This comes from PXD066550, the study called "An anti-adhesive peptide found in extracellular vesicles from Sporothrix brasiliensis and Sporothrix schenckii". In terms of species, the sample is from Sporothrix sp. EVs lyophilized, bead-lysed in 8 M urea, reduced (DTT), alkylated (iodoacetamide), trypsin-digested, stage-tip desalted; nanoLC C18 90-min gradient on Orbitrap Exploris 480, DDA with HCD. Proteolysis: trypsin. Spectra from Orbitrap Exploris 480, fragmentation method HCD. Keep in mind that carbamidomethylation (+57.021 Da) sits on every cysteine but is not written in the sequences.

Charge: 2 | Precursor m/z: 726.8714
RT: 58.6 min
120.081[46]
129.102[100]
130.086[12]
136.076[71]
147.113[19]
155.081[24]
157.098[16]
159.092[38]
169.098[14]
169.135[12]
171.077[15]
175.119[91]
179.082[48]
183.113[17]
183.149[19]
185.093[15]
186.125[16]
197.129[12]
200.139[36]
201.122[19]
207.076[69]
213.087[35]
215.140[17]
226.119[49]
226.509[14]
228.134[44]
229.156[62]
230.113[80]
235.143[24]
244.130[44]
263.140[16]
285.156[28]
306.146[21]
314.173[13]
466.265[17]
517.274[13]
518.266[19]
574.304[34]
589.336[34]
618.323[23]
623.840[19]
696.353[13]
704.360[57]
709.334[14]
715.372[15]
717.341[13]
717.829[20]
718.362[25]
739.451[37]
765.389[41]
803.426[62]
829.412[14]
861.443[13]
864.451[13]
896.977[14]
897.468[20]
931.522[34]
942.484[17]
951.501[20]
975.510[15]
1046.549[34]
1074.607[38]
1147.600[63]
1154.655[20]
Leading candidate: [Carbamyl]-YVTDKVDEATLR - high, 85%
Mods: carbamylation on the N-terminus | Theoretical neutral mass: 1451.7256 Da | Precursor mass error: +1.8 ppm | Matched intensity: 35% | Bonds covered: 8 of 11 | Protein match: Ntf2 and rrm domain containing protein (SEUCBS140593_000300, A0ABP0ANN9) | Residues: 391-402 | Precursor neutral mass: 1451.728 Da
Matched peaks: 175.119 = y1; 589.336 = y5; 704.360 = y6; 803.426 = y7; 931.522 = y8; 466.265 = y8^2; 1046.549 = y9; 1147.600 = y10; 574.304 = y10^2; 623.840 = y11^2; 207.076 = b1; 306.146 = b2; 179.082 = a1; 718.362 = precursor-NH3^2; 136.076 = Y immonium